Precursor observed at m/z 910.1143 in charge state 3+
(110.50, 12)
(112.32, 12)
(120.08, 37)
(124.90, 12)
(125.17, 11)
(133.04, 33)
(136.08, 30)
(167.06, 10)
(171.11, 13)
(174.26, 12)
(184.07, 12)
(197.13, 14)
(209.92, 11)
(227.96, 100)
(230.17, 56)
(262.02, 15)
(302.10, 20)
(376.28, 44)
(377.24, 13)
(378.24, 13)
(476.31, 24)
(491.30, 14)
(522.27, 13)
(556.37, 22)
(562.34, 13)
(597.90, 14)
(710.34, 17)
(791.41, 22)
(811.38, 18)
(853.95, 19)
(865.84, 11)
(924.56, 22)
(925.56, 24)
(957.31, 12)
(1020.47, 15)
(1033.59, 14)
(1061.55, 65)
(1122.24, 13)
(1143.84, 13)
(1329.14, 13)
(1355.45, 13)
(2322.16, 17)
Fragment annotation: immonium F 120.08, immonium C(cam) 133.04, tag ion 230.17, internal-GED 302.10, y1 376.28, y2 491.30, b3 556.37, y3 562.34, y5 791.41, y7 1020.47, b8 1061.55
Candidates:
* [TMT6plex]-INVGFGEDLNC[Carbamidomethyl]IFNDDNADK[TMT6plex] (prob. 90%)
Formula: C112[13C]8H184N28[15N]2O40S
Matched intensity: 38%
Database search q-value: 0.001
Observed mass: 2727.321 Da

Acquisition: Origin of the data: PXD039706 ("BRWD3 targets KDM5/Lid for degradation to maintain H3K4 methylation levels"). Sample organism: Drosophila melanogaster. Sample conditions: material: embryos; time: 18-24 h after egg laying; extract: anti-HA immunoprecipitation; mixed conditions: BRWD3-HA IP and Oregon-R control IP, 3 replicates each. Enzyme: trypsin. Acquired on Orbitrap Fusion with HCD.